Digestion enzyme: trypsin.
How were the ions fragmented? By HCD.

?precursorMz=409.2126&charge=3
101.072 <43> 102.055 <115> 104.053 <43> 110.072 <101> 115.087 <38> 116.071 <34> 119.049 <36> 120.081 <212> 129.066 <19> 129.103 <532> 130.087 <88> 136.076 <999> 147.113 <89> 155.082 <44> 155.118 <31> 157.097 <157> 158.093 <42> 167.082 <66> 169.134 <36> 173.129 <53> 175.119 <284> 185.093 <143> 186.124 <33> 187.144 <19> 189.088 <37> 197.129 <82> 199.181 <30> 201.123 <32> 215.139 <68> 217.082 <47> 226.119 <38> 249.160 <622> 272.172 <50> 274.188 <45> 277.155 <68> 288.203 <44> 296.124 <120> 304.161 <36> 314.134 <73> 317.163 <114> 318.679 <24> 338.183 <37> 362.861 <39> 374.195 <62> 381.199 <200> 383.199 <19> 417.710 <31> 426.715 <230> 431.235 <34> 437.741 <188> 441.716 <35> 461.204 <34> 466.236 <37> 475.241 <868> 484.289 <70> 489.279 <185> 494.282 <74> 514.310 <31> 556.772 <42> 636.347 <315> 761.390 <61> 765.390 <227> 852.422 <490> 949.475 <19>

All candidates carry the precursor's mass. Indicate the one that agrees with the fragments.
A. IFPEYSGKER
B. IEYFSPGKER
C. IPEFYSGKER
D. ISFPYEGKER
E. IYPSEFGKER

The peptide is IYPSEFGKER (E).

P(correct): 99%
Peak annotations: 175.119 y1 +R, 304.161 y2 +E, 489.279 y4 +GK, 636.347 y5 +F, 318.679 y5(2+), 765.390 y6 +E, 383.199 y6(2+), 852.422 y7 +S, 426.715 y7(2+), 949.475 y8 +P, 475.241 y8(2+), 317.163 y8(3+), 556.772 y9(2+) +Y, 277.155 b2 +IY, 158.093 y1-17, 374.195 y6-18(2+), 417.710 y7-18(2+), 466.236 y8-18(2+), 249.160 a2, 157.097 internal PS-28, 167.082 internal PS-18, 185.093 internal PS, 186.124 internal GK, 189.088 internal SE-28, 217.082 internal SE, 296.124 internal PSE-18, 314.134 internal PSE, 461.204 internal PSEF, 102.055 Imm-E, 120.081 Imm-F, 136.076 Imm-Y